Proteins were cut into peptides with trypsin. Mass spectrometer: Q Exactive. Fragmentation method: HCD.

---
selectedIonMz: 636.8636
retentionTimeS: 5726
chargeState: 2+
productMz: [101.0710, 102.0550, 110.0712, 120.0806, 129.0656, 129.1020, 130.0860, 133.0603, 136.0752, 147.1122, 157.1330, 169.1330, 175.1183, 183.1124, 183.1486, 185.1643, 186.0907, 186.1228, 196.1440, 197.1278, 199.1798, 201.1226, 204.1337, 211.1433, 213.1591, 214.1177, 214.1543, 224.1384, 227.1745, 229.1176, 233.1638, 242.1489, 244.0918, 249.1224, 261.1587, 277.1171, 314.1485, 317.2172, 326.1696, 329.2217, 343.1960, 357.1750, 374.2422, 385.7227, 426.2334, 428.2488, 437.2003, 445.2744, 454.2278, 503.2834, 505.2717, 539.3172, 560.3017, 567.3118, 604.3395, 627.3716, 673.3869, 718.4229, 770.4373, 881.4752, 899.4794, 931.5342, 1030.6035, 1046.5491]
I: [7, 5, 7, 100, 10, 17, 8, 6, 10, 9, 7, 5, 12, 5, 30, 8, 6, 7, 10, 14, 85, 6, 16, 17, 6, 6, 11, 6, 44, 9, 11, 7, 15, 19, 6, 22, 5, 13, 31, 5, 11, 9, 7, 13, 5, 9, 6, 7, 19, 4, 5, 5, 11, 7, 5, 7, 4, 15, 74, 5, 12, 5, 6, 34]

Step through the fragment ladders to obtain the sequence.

A neutral mass of 1271.713 Da follows from the precursor at m/z 636.8636 with charge 2+.

y-ion ladder, read starting at the C-terminus, from H2O plus a proton (19.018):
y1 147.1122: +128.0944 = K
y2 204.1337: +57.0215 = G
y3 317.2172: +113.0835 = L/I
y4 445.2744: +128.0572 = Q
y5 560.3017: +115.0273 = D
y6 673.3869: +113.0852 = L/I
y7 770.4373: +97.0504 = P
y8 899.4794: +129.0421 = E
y9 1046.5491: +147.0697 = F
Remainder from the last y ion to MH+: 226.17 = possibly L/I + L/I

Take a proton (1.007) as the start and read the b series from the N-terminus:
b2 227.1745: +226.1672 = possibly L/I + L/I
b3 374.2422: +147.0677 = F
b4 503.2834: +129.0412 = E

So far the sequence reads <226.1672>FEPLDQLGK, with masses in place of the unread parts. Mass does not tell L from I, so L stands for either.

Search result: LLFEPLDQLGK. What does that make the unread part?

LL weighs 226.168, for the gap of 226.1672.
Whole peptide: calculated 1271.713 Da, measured 1271.713.

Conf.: 99%
Peak identities: 101.0710: Q immonium, 102.0550: E immonium, 120.0806: F immonium, 129.1020: y1-H2O+, 130.0860: y1-NH3+, 147.1122: y1+, 183.1486: internal PL-CO, 186.1228: y2-H2O+, 199.1798: a2+, 201.1226: internal LD-CO, 204.1337: y2+, 211.1433: internal PL, 214.1543: internal QL-CO, 227.1745: b2+, 229.1176: internal LD, 233.1638: internal LF-CO, 242.1489: internal QL, 244.0918: internal DQ, 249.1224: internal FE-CO, 261.1587: internal LF, 277.1171: internal FE, 317.2172: y3+, 326.1696: internal PLD, 357.1750: internal LDQ, 374.2422: b3+, 385.7227: y7++, 428.2488: y4-NH3+, 445.2744: y4+, 454.2278: internal PLDQ, 503.2834: b4+, 560.3017: y5+, 567.3118: internal PLDQL, 673.3869: y6+, 770.4373: y7+, 881.4752: y8-H2O+, 899.4794: y8+, 1046.5491: y9+